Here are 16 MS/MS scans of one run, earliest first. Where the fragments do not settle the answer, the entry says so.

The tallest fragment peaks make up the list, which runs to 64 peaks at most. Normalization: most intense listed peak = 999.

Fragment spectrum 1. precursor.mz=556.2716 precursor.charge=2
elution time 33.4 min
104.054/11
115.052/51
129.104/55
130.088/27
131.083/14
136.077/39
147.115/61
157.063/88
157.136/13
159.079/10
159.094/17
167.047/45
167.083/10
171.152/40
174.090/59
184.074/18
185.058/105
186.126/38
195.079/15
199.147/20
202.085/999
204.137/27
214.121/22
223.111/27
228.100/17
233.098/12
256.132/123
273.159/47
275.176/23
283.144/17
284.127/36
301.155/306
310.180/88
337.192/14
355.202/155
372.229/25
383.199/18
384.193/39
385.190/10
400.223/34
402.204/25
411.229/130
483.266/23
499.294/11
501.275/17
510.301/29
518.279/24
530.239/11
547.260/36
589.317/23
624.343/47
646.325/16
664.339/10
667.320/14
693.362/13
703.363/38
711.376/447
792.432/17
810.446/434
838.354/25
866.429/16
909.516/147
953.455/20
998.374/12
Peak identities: {"147.12": "y1", "204.14": "y2", "275.18": "y3", "518.28": "y5", "589.32": "y6", "703.36": "y7", "866.43": "y8", "953.46": "y9", "159.08": "b2", "129.10": "y1-H2O", "130.09": "y1-NH3", "186.13": "y2-H2O", "228.10": "b3-H2O", "131.08": "a2", "547.26": "prec-H2O 2+", "136.08": "imm. Y", "159.09": "imm. W"}
Sequence: GTSYNAGWAGK 90%
PTMs: none; Mass error: +17.3 ppm; Share of listed intensity explained: 11%; Source protein: Glutamine--fructose-6-phosphate aminotransferase [isomerizing] (glmS, A0AAW9JYT9); Precursor neutral mass: 1110.529 Da; Residues the ladder does not order: G1-T2, G7-W8

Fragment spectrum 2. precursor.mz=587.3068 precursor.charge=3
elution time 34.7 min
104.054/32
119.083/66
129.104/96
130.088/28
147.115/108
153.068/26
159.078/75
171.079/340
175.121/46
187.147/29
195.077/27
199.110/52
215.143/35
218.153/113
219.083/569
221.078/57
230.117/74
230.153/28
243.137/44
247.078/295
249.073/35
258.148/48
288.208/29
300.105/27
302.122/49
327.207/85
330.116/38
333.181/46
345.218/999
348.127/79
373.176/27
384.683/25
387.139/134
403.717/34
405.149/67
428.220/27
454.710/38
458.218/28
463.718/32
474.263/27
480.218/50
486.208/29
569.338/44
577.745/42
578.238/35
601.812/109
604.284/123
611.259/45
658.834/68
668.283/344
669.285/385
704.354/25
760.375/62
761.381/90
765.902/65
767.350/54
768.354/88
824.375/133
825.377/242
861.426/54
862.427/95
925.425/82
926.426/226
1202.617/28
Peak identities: {"175.12": "y1", "1202.62": "y11", "601.81": "y11 2+", "658.83": "y12 2+", "765.90": "y14 2+", "230.12": "b2"}
Sequence: TQTINPTGLGKDEETR 40%
Precursor neutral mass: 1758.899 Da

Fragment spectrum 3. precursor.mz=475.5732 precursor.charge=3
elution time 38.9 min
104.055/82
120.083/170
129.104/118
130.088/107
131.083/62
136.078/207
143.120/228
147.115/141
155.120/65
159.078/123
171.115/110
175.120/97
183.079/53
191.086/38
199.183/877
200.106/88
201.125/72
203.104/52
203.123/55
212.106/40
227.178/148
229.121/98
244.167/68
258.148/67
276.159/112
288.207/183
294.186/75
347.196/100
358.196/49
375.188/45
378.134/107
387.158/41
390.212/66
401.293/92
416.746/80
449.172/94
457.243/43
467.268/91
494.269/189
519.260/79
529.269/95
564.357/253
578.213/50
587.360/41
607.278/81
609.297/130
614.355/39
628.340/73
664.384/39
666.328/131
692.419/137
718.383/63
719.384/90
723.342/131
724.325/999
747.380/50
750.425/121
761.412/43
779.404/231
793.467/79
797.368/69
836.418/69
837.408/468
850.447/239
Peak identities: {"175.12": "y1", "390.21": "y3", "519.26": "y4", "666.33": "y5", "797.37": "y6", "529.27": "b5", "628.34": "b6", "104.06": "imm. M", "120.08": "imm. F"}
Sequence: KDGEVVMFENTR 90%
PTMs: none; Mass error: +14.9 ppm; Share of listed intensity explained: 10%; Precursor neutral mass: 1423.698 Da; Residues the ladder does not order: K1-V5, N10-T11

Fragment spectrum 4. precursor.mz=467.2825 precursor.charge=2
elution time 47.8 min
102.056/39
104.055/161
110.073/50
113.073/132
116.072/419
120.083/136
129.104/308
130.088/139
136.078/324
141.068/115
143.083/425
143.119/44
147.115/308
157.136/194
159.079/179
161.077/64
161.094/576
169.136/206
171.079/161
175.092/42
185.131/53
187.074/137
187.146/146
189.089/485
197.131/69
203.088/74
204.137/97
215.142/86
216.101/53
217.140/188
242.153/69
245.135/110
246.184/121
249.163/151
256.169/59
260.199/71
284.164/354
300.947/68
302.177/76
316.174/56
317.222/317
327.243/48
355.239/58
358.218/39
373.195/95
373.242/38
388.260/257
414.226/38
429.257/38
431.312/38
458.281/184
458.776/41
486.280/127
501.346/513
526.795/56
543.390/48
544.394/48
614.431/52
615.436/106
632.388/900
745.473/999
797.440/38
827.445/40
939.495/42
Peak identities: {"147.12": "y1", "260.20": "y2", "317.22": "y3", "388.26": "y4", "501.35": "y5", "632.39": "y6", "745.47": "y7", "373.24": "y7 2+", "189.09": "b2", "302.18": "b3", "129.10": "y1-H2O", "130.09": "y1-NH3", "171.08": "b2-H2O", "284.16": "b3-H2O", "161.09": "a2", "458.28": "prec-H2O 2+", "157.14": "int. LA-CO", "185.13": "int. LA", "187.15": "int. TL-CO", "197.13": "int. TL-H2O", "215.14": "int. TL", "217.14": "int. LM-CO", "242.15": "int. LAG", "245.14": "int. LM", "316.17": "int. MLA", "355.24": "int. LAGI", "358.22": "int. LML", "373.20": "int. MLAG", "429.26": "int. LMLA", "104.06": "imm. M"}
Sequence: STLMLAGIK 99%
PTMs: none; Mass error: +14.9 ppm; Share of listed intensity explained: 66%; Precursor neutral mass: 932.550 Da; Residues the ladder does not order: S1-T2

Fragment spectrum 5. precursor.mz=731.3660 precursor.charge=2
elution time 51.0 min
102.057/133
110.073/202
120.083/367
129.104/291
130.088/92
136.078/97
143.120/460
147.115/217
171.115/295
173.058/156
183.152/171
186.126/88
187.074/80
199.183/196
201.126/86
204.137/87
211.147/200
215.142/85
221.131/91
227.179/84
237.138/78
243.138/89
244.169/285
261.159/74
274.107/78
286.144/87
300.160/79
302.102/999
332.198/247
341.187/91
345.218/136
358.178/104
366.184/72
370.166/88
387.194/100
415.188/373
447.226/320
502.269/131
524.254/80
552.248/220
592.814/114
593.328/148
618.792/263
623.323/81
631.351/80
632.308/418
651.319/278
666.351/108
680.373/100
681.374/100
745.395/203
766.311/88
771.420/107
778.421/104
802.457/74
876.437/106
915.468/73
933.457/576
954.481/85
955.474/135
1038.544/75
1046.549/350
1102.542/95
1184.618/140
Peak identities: {"147.12": "y1", "244.17": "y2", "345.22": "y3", "954.48": "y8", "171.12": "b2", "129.10": "y1-H2O", "130.09": "y1-NH3", "341.19": "b4-H2O", "143.12": "a2", "120.08": "imm. F"}
Sequence: GLSTFDM[+15.9949]VTFTPK isolated at M+2 65%
Precursor neutral mass: 1460.717 Da (M+2 peak)

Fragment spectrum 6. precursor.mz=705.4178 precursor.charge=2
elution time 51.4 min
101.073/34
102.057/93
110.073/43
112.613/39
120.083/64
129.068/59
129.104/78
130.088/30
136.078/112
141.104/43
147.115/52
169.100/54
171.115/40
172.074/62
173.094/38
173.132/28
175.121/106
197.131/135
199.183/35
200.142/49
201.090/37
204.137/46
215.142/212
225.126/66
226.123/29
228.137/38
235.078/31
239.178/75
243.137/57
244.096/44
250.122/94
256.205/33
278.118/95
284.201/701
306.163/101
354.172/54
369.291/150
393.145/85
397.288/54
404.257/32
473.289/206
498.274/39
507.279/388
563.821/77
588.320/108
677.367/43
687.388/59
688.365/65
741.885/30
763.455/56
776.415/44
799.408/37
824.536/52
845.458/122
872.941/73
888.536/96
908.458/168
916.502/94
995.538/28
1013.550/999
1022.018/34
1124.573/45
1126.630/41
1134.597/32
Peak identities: {"175.12": "y1", "473.29": "y4", "588.32": "y5", "687.39": "y6", "845.46": "y8", "916.50": "y9", "1013.55": "y10", "507.28": "y10 2+", "1126.63": "y11", "563.82": "y11 2+", "171.12": "b2", "284.20": "b3", "397.29": "b4", "995.54": "y10-H2O", "498.27": "y10-H2O 2+", "256.21": "a3", "369.29": "a4", "101.07": "int. AG-CO", "129.07": "int. AG", "141.10": "int. PA-CO", "169.10": "int. PA", "200.14": "int. NL-CO", "226.12": "int. PAG", "228.14": "int. NL"}
Sequence: LGIIPAGTVN[+0.9840]NLAR 98%
PTMs: deamidation on N10; Mass error: +12.2 ppm; Share of listed intensity explained: 58%; Source protein: Diacylglycerol kinase family lipid kinase (RAK27_05590, A0AAW9K314); Precursor neutral mass: 1408.821 Da; Residues the ladder does not order: L1-G2, G7-T8, N11-A13

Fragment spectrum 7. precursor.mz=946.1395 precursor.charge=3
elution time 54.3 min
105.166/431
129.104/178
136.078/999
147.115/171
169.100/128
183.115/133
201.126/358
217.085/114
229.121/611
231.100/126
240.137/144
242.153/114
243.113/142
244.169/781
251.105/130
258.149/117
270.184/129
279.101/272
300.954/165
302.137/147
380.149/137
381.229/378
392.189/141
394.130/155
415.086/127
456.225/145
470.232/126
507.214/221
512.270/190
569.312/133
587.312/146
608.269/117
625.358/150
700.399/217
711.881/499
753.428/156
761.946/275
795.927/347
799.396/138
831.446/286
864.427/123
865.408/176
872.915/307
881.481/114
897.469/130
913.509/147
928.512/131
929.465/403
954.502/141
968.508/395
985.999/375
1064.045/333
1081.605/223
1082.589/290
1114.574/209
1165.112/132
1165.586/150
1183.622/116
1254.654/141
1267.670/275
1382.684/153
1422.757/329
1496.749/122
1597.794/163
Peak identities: {"147.12": "y1", "244.17": "y2", "381.23": "y3", "512.27": "y4", "625.36": "y5", "753.43": "y6", "881.48": "y7", "968.51": "y8", "1081.61": "y9", "1267.67": "y11", "1382.68": "y12", "1496.75": "y13", "1597.79": "y14", "799.40": "y14 2+", "872.92": "y15 2+", "929.47": "y16 2+", "986.00": "y17 2+", "1064.05": "y19 2+", "1114.57": "y20 2+", "1165.11": "y21 2+", "229.12": "b2", "392.19": "b3", "507.21": "b4", "608.27": "b5", "865.41": "b8", "129.10": "y1-H2O", "201.13": "a2", "217.09": "int. DT", "240.14": "int. TGV-H2O", "242.15": "int. QL", "251.11": "int. DY-CO", "258.15": "int. TGV", "270.18": "int. GVL", "279.10": "int. DY", "380.15": "int. YDT", "394.13": "int. DYD", "136.08": "imm. Y"}
Sequence: LDYDTTGVLIM[+15.9949]TNDGELSQQLMHPK isolated at M+1 99%
PTMs: oxidation on M11; Share of listed intensity explained: 64%; Source protein: Pseudouridine synthase (RAK27_17460, A0AAW9KBC3); Precursor neutral mass: 2835.397 Da (M+1 peak); Residues the ladder does not order: L1-D2, G7-V8, G15-E16

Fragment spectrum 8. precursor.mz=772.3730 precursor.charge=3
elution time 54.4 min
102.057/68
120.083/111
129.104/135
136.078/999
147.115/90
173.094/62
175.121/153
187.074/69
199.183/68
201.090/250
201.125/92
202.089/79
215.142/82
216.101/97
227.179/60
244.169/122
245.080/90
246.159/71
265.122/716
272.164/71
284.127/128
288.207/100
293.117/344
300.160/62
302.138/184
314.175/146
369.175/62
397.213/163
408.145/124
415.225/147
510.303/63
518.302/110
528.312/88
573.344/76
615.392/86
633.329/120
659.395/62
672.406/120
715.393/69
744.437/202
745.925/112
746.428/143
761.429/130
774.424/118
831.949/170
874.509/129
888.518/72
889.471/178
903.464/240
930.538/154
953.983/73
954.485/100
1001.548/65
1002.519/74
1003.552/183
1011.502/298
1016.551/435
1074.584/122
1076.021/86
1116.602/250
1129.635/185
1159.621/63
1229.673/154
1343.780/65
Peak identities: {"175.12": "y1", "288.21": "y2", "518.30": "y4", "633.33": "y5", "761.43": "y6", "874.51": "y7", "1003.55": "y8", "1343.78": "y11", "745.93": "y12 2+", "831.95": "y14 2+", "889.47": "y15 2+", "953.98": "y16 2+", "1011.50": "y17 2+", "1076.02": "y18 2+", "293.12": "b2", "408.15": "b3", "265.12": "a2", "199.18": "int. LL-CO", "215.14": "int. TI", "227.18": "int. LL", "245.08": "int. ED", "102.06": "imm. E", "120.08": "imm. F", "136.08": "imm. Y", "746.43": "y12 2+ iso1", "954.49": "y16 2+ iso1"}
Sequence: YEDEDGDFNLLEIKDETIR isolated at M+1 99%
PTMs: none; Share of listed intensity explained: 50%; Source protein: NusG domain II-containing protein (RAK27_12670, A0AAW9K5M6); Precursor neutral mass: 2314.097 Da (M+1 peak); Residues the ladder does not order: G6-D7, N9-L11, E16-T17

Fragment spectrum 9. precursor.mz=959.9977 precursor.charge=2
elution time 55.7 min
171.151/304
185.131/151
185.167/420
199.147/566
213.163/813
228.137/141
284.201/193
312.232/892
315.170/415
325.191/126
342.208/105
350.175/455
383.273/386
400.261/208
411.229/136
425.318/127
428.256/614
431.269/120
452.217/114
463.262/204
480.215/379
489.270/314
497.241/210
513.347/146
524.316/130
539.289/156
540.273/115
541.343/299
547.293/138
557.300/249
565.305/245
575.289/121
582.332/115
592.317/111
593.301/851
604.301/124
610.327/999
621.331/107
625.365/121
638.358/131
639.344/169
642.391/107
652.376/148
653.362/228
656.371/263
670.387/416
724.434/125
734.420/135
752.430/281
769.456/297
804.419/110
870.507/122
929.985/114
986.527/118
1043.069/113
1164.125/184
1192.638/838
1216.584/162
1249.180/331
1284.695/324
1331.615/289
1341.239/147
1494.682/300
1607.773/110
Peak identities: {"489.27": "y5", "604.30": "y6", "804.42": "y8", "1216.58": "y12", "1331.62": "y13", "1494.68": "y14", "1607.77": "y15", "213.16": "b2", "312.23": "b3", "425.32": "b4", "185.17": "a2"}
Sequence: LVVLYDSN[-17.0265]DISLDGPTSK 35%
Precursor neutral mass: 1917.981 Da

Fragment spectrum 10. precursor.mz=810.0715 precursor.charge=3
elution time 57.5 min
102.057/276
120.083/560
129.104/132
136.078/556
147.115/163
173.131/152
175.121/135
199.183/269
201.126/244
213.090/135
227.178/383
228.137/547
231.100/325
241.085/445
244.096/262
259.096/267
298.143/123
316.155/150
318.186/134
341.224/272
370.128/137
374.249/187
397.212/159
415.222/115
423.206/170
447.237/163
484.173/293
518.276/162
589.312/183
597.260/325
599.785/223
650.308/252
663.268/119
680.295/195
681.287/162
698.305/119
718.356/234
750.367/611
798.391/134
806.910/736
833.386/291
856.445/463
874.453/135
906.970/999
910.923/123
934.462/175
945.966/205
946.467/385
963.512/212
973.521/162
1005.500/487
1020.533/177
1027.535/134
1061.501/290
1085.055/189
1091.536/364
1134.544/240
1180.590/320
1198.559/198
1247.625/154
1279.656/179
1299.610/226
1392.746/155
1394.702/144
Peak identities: {"175.12": "y1", "447.24": "y4", "518.28": "y5", "589.31": "y6", "718.36": "y7", "833.39": "y8", "946.47": "y9", "1061.50": "y10", "1198.56": "y11", "599.79": "y11 2+", "1299.61": "y12", "650.31": "y12 2+", "750.37": "y14 2+", "806.91": "y15 2+", "856.45": "y16 2+", "906.97": "y17 2+", "963.51": "y18 2+", "1020.53": "y19 2+", "1085.06": "y20 2+", "259.10": "b2", "798.39": "y15-NH3 2+", "241.09": "b2-H2O", "370.13": "b3-H2O", "484.17": "b4-H2O", "597.26": "b5-H2O", "698.31": "b6-H2O", "102.06": "a1", "231.10": "a2", "173.13": "int. TV-CO", "201.13": "int. TV", "228.14": "int. NL", "244.10": "int. EN"}
Sequence: EEENLTVISITHDIDEAASANR isolated at M+1 99%
PTMs: none; Share of listed intensity explained: 58%; Source protein: Energy-coupling factor ABC transporter ATP-binding protein (RAK27_12350, A0AAW9K4F4); Precursor neutral mass: 2427.193 Da (M+1 peak); Residues the ladder does not order: S9-I10, S19-N21

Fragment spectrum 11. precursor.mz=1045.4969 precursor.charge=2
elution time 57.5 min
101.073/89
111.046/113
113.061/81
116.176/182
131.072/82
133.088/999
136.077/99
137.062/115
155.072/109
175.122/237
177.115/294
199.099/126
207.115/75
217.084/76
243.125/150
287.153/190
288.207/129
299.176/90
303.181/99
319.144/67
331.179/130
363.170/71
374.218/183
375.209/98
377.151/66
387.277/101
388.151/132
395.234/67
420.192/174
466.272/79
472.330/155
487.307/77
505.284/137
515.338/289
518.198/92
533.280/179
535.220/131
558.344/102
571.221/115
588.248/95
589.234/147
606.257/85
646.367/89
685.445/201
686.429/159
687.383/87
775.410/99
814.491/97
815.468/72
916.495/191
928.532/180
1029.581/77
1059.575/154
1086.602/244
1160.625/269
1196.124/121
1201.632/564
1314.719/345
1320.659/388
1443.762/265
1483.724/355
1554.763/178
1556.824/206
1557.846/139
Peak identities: {"175.12": "y1", "288.21": "y2", "387.28": "y3", "515.34": "y5", "685.45": "y7", "814.49": "y8", "928.53": "y9", "1059.58": "y10", "1160.63": "y11", "1320.66": "y12", "1483.72": "y13", "1554.76": "y14", "217.08": "b2", "388.15": "b4", "535.22": "b5", "606.26": "b6", "518.20": "b5-NH3", "588.25": "b6-H2O", "589.23": "b6-NH3", "299.18": "int. GIGA", "319.14": "int. GNF", "136.08": "imm. Y"}
Sequence: TDGNFAYC[+57.0215]TMNEGIGAVLR isolated at M+1 99%
PTMs: carbamidomethylation on C8; Share of listed intensity explained: 34%; Source protein: DUF1116 domain-containing protein (RAK27_04675, A0AAW9K2I0); Precursor neutral mass: 2088.979 Da (M+1 peak); Residues the ladder does not order: T1-D2, G3-N4, G13-I14, G15-A16

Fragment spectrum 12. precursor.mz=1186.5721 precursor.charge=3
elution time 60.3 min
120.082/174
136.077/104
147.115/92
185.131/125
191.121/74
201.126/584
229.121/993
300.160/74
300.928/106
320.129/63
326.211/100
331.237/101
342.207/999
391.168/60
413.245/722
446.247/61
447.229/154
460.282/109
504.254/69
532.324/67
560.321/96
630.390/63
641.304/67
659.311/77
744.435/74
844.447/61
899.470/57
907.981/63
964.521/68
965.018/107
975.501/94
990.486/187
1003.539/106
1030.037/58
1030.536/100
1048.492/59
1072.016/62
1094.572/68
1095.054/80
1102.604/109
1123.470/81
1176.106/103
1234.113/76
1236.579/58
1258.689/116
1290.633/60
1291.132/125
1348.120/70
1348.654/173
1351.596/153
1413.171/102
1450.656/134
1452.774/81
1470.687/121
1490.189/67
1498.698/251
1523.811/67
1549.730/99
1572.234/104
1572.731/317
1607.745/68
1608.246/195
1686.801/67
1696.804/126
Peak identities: {"147.12": "y1", "331.24": "y3", "460.28": "y4", "630.39": "y6", "744.44": "y7", "1003.54": "y9", "1102.60": "y10", "1258.69": "y12", "1452.77": "y14", "1523.81": "y15", "907.98": "y17 2+", "964.52": "y18 2+", "1030.04": "y19 2+", "1094.57": "y20 2+", "1176.11": "y21 2+", "1290.63": "y23 2+", "1498.70": "y27 2+", "1572.23": "y28 2+", "1607.75": "y29 2+", "229.12": "b2", "342.21": "b3", "413.25": "b4", "560.32": "b5", "899.47": "y17-NH3 2+", "1490.19": "y27-NH3 2+", "201.13": "a2", "532.32": "a5", "185.13": "int. IA", "300.16": "int. GIE", "320.13": "int. FGD", "391.17": "int. AFGD", "120.08": "imm. F", "136.08": "imm. Y", "965.02": "y18 2+ iso1", "1030.54": "y19 2+ iso1", "1291.13": "y23 2+ iso1", "1572.73": "y28 2+ iso1", "1608.25": "y29 2+ iso1"}
Sequence: DIIAFGDEDNDYEMIQYAGHGVVMQNGIEALK isolated at M+2 85%; alternatively DIIAFGDEDN[+0.9840]DYEMIQYAGHGVVMQNGIEALK isolated at M+1 10%
A deamidated peptide is hard to tell from a heavier isotope of the unmodified one.
PTMs: none; Share of listed intensity explained: 73%; Source protein: Cof-type HAD-IIB family hydrolase (RAK27_17355, A0AAW9K3S6); Precursor neutral mass: 3556.694 Da (M+2 peak); Residues the ladder does not order: D1-I2, G6-D9, N10-D11, Q16-Y17, G19-H20, G21-V22, M24-Q25, G27-I28, A30-L31

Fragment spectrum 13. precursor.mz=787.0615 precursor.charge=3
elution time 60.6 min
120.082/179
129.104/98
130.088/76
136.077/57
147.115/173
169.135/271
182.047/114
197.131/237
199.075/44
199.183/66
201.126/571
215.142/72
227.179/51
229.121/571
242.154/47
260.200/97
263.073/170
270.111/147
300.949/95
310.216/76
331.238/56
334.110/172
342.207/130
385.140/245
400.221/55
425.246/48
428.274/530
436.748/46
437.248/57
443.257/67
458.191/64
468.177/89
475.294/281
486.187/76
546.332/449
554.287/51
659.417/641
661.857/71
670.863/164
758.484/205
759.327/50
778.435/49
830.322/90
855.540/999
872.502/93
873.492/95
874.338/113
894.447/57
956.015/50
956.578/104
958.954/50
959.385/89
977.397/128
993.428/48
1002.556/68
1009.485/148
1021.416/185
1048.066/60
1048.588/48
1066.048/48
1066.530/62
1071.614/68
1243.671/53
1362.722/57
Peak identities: {"147.12": "y1", "260.20": "y2", "331.24": "y3", "475.29": "y5", "546.33": "y6", "659.42": "y7", "758.48": "y8", "855.54": "y9", "428.27": "y9 2+", "1071.61": "y11", "1243.67": "y13", "670.86": "y14 2+", "958.95": "y18 2+", "1009.49": "y19 2+", "229.12": "b2", "342.21": "b3", "443.26": "b4", "129.10": "y1-H2O", "130.09": "y1-NH3", "661.86": "y14-H2O 2+", "425.25": "b4-H2O", "201.13": "a2", "169.14": "int. PV-CO", "197.13": "int. PV", "199.18": "int. LL-CO", "215.14": "int. LT", "227.18": "int. LL", "242.15": "int. IAG", "270.11": "int. PGD", "310.22": "int. PVI", "385.14": "int. PGDD", "486.19": "int. PGDDT", "120.08": "imm. F", "136.08": "imm. Y"}
Sequence: DLLTEYDFPGDDTPVIAGSALK with a sodium ion in place of a proton (+21.982 Da) (unlocalised) 90%
Precursor neutral mass: 2358.163 Da

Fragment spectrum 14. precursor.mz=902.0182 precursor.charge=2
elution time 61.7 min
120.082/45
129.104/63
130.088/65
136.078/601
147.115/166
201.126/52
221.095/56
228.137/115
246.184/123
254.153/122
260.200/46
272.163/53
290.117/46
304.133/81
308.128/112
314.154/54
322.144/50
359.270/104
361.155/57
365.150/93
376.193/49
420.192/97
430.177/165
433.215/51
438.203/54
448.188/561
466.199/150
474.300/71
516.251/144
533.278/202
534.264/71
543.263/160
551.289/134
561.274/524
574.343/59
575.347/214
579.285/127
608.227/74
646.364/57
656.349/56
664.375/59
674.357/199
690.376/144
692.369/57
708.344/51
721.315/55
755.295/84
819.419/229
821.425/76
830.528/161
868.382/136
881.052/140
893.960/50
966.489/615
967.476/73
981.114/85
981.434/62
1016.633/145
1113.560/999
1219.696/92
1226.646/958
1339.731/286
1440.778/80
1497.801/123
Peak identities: {"147.12": "y1", "260.20": "y2", "574.34": "y4", "1219.70": "y10", "228.14": "b2", "129.10": "y1-H2O", "130.09": "y1-NH3", "120.08": "imm. F", "575.35": "y4 iso1"}
Sequence: VQGQGLSQAFLVQWIK isolated at M+1 60%
Precursor neutral mass: 1802.022 Da (M+1 peak)

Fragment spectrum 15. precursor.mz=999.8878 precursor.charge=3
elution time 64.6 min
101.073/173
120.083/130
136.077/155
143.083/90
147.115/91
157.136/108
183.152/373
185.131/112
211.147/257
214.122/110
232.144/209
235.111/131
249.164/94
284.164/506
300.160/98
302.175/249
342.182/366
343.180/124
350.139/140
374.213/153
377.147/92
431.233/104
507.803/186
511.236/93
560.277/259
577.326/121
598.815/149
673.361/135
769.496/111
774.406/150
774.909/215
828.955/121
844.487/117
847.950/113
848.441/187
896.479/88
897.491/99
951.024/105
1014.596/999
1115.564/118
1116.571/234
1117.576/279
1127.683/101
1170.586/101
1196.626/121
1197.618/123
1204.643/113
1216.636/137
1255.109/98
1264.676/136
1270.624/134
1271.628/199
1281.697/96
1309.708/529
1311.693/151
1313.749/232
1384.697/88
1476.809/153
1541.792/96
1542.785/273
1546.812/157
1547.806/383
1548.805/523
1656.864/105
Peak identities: {"147.12": "y1", "577.33": "y5", "897.49": "b7", "1196.63": "b10", "598.82": "b10 2+", "1309.71": "b11", "249.16": "a2", "101.07": "imm. Q", "136.08": "imm. Y"}
Sequence: YLEQLLHQNGLPIYGEIPEVLSTELK isolated at M+1 45%
Precursor neutral mass: 2996.642 Da (M+1 peak)

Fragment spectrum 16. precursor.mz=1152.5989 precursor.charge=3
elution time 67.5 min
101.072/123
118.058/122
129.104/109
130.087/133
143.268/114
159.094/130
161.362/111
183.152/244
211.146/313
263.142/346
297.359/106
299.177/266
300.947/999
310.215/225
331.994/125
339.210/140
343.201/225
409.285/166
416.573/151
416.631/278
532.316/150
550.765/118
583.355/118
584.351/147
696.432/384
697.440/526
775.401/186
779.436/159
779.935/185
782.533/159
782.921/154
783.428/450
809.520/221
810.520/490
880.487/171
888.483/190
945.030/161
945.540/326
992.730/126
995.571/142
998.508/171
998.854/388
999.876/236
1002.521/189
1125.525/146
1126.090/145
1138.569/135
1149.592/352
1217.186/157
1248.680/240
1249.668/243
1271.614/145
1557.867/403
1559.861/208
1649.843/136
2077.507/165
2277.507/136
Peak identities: {"532.32": "y5", "775.40": "y7", "888.48": "y8", "1002.52": "y9", "1149.59": "y10", "1248.68": "y11", "1557.87": "y14", "779.44": "y14 2+", "299.18": "b3", "129.10": "y1-H2O", "130.09": "y1-NH3", "101.07": "imm. Q", "779.94": "y14 2+ iso1"}
Sequence: GLQVM[+15.9949]DTTASSLSMDNDIPLVVFNLNETGNIK isolated at M+3 55%; alternatively GLQVMDTTASSLSM[+15.9949]DNDIPLVVFNLNETGNIK isolated at M+3 30%
Localization is not certain.
Source protein: Uridylate kinase (pyrH, A0AAW9JWX0); Precursor neutral mass: 3454.775 Da (M+3 peak)

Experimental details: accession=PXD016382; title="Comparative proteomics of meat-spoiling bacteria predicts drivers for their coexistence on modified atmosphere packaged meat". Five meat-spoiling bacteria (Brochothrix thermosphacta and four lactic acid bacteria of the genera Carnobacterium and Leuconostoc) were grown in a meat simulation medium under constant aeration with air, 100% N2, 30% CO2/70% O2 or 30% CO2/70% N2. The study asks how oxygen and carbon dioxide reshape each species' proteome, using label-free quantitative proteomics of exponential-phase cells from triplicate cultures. Recorded for this sample: material: bacterial cells; medium: meat simulation medium; time: exponential growth phase. Digestion enzyme: trypsin. Measured on Q Exactive HF-X (HCD).